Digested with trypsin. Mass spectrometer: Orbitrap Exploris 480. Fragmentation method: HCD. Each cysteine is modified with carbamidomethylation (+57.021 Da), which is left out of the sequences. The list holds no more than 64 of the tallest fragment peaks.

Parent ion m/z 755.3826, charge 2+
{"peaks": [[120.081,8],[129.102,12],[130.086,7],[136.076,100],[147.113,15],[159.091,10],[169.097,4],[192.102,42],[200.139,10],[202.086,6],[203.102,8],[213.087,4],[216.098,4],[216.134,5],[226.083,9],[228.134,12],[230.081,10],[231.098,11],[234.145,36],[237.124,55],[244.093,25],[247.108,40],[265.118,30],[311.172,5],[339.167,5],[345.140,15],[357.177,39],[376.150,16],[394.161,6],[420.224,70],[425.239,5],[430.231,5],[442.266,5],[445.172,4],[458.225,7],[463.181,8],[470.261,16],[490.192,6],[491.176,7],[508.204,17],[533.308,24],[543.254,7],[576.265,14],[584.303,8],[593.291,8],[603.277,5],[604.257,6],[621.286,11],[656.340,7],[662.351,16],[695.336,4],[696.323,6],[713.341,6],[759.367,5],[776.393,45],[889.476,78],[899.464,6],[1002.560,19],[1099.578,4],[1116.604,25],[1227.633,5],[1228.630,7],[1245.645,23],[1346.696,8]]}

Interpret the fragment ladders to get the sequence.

Since the precursor at m/z 755.3826 has charge 2+, its neutral mass is 1508.751 Da.

Beginning at water plus a proton (19.018), read the y ions from the C-terminus:
y1 147.113: +128.095 = K
y2 234.145: +87.032 = S
y3 420.224: +186.079 = W
y4 533.308: +113.084 = L/I
y5 662.351: +129.043 = E
y6 776.393: +114.042 = N
y7 889.476: +113.083 = L/I
y8 1002.560: +113.084 = L/I
y9 1116.604: +114.044 = N
y10 1245.645: +129.041 = E
y11 1346.696: +101.051 = T
Beyond the last y ion, up to the whole peptide (MH+): 163.06 = Y

With a proton (1.007) as the starting point, the b ladder from the N-terminus reads:
b2 265.118: +264.111 = a gap that fits T + Y (order open)
b3 394.161: +129.043 = E
b4 508.204: +114.043 = N
b5 621.286: +113.082 = L/I

Result: YTENILNEIWSK, 1508.751 Da (calculated). The mass differences alone cannot distinguish L from I.

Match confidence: 99%
Fragment annotation: 129.102 [y1-H2O] | 130.086 [y1-NH3] | 136.076 [imm(Y)] | 147.113 [y1] | 159.091 [imm(W)] | 200.139 [internal NI-CO] | 203.102 [internal TE-CO] | 213.087 [internal TE-H2O] | 216.098 [internal EN-CO] | 216.134 [y2-H2O] | 226.083 [internal EN-H2O] | 228.134 [internal NI] | 231.098 [internal TE] | 234.145 [y2] | 237.124 [a2] | 244.093 [internal EN] | 247.108 [b2-H2O] | 265.118 [b2] | 339.167 [internal ENI-H2O] | 345.140 [internal TEN] | 357.177 [internal ENI] | 376.150 [b3-H2O] | 394.161 [b3] | 420.224 [y3] | 458.225 [internal TENI] | 470.261 [internal ENIL] | 490.192 [b4-H2O] | 491.176 [b4-NH3] | 508.204 [b4] | 533.308 [y4] | 543.254 [internal NEIW] | 593.291 [a5] | 603.277 [b5-H2O] | 604.257 [b5-NH3] | 621.286 [b5] | 662.351 [y5] | 759.367 [y6-NH3] | 776.393 [y6] | 889.476 [y7] | 1002.560 [y8] | 1099.578 [y9-NH3] | 1116.604 [y9] | 1227.633 [y10-H2O] | 1228.630 [y10-NH3] | 1245.645 [y10] | 1346.696 [y11]